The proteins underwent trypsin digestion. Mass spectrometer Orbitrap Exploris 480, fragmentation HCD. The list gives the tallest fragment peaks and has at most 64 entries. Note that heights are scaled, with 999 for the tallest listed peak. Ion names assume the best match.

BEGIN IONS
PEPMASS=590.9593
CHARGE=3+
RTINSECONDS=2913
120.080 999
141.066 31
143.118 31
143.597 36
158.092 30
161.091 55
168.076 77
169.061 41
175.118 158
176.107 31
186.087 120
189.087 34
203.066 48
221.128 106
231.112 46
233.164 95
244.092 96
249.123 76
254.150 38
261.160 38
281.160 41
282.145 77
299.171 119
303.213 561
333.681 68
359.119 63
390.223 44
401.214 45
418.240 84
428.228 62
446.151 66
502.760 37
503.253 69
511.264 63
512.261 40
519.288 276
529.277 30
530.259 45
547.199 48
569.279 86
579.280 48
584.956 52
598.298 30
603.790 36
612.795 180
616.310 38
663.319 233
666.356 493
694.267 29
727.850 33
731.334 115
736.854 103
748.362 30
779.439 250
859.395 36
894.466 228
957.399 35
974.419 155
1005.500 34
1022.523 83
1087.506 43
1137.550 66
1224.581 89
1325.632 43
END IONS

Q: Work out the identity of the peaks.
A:
| m/z | ion |
|---|---|
| 175.118 | y1 +R |
| 303.213 | y2 +K |
| 418.240 | y3 +D |
| 519.288 | y4 +T |
| 666.356 | y5 +F |
| 333.681 | y5++ |
| 779.439 | y6 +L |
| 390.223 | y6++ |
| 894.466 | y7 +D |
| 1022.523 | y8 +Q |
| 1137.550 | y9 +D |
| 569.279 | y9++ |
| 1224.581 | y10 +S |
| 612.795 | y10++ |
| 1325.632 | y11 +T |
| 663.319 | y11++ |
| 736.854 | y12++ +F |
| 186.087 | b2 +QG |
| 299.171 | b3 +L |
| 143.597 | y2-NH3++ |
| 401.214 | y3-NH3 |
| 1005.500 | y8-NH3 |
| 502.760 | y8-H2O++ |
| 503.253 | y8-NH3++ |
| 603.790 | y10-H2O++ |
| 727.850 | y12-H2O++ |
| 168.076 | b2-H2O |
| 169.061 | b2-NH3 |
| 281.160 | b3-H2O |
| 282.145 | b3-NH3 |
| 428.228 | b4-H2O |
| 529.277 | b5-H2O |
| 530.259 | b5-NH3 |
| 616.310 | b6-H2O |
| 731.334 | b7-H2O |
| 859.395 | b8-H2O |
| 974.419 | b9-H2O |
| 1087.506 | b10-H2O |
| 158.092 | a2 |
| 584.956 | precursor-H2O+++ |
| 161.091 | int(TS-CO) |
| 189.087 | int(TS) |
| 203.066 | int(SD) |
| 221.128 | int(FT-CO) |
| 231.112 | int(FT-H2O) |
| 233.164 | int(LF-CO) |
| 244.092 | int(DQ) |
| 249.123 | int(FT) |
| 261.160 | int(LF) |
| 359.119 | int(DQD) |
| 446.151 | int(SDQD) |
| 120.080 | immonium F |

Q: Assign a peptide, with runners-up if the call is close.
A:
#1 QGLFTSDQDLFTDKR, 99%

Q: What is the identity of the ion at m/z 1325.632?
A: m/z 1325.632: y11, the last 11 residues (TSDQDLFTDKR), charge 1+.

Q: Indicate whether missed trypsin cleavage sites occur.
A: Yes; the enzyme missed 1, after K14.